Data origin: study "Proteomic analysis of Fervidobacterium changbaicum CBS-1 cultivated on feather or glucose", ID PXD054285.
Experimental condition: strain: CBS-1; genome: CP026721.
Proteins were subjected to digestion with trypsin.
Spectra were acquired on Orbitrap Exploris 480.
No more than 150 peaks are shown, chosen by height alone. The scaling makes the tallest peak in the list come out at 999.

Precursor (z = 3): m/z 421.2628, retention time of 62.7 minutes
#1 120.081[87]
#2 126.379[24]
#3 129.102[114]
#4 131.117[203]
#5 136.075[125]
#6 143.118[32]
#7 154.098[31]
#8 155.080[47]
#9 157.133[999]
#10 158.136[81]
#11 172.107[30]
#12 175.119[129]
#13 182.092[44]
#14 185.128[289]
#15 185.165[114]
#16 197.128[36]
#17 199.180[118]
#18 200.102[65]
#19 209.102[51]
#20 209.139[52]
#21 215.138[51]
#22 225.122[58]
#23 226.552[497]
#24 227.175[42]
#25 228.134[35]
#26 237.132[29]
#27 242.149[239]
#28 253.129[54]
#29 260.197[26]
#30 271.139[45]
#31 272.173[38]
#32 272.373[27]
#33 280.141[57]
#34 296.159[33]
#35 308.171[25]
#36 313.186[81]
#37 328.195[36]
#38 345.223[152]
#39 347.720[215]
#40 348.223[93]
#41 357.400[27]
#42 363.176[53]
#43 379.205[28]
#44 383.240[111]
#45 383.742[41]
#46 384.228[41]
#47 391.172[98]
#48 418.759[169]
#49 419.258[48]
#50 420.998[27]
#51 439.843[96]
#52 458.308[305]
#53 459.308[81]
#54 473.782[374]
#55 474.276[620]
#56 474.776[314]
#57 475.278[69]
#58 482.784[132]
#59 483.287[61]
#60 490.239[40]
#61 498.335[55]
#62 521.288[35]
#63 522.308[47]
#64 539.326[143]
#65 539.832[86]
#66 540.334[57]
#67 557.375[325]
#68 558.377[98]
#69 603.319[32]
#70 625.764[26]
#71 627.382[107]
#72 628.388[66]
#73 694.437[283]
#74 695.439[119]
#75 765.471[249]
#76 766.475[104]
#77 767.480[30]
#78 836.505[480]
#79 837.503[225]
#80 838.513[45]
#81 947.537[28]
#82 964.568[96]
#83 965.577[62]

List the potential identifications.
ALIQAAHVLGIR 99%

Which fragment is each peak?
157.133 a2+, 158.136 a2+ isotope, 172.107 internal QA-CO, 175.119 y1+, 185.128 b2+, 199.180 internal LI-CO, 200.102 internal QA, 209.102 internal AH, 209.139 internal HV-CO, 227.175 internal LI, 237.132 internal HV, 242.149 internal IQ, 271.139 internal QAA, 280.141 internal AAH, 308.171 internal AHV, 313.186 internal IQA, 328.195 y3-NH3+, 345.223 y3+, 347.720 y6++, 348.223 y6++ isotope, 379.205 internal AAHV, 383.240 y7++, 383.742 y7++ isotope, 418.759 y8++, 419.258 y8++ isotope, 458.308 y4+, 459.308 y4+ isotope, 474.276 y9-NH3++, 474.776 y9-NH3++ isotope, 475.278 y9-NH3++ 2nd isotope, 482.784 y9++, 483.287 y9++ isotope, 539.326 y10++, 539.832 y10++ isotope, 540.334 y10++ 2nd isotope, 557.375 y5+, 558.377 y5+ isotope, 694.437 y6+, 695.439 y6+ isotope, 765.471 y7+, 766.475 y7+ isotope, 767.480 y7+ 2nd isotope, 836.505 y8+, 837.503 y8+ isotope, 838.513 y8+ 2nd isotope, 947.537 y9-NH3+, 964.568 y9+, 965.577 y9+ isotope

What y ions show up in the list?
y1, y3, y4, y5, y6, y7, y8, y9 and y10.

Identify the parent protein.
Maltodextrin glycosyltransferase (CBS1_04655, A0ABX5QSK9), residues 188 to 199.

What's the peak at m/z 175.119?
The ion observed at m/z 175.119 is y1+. It represents the last residue (R), charge 1+.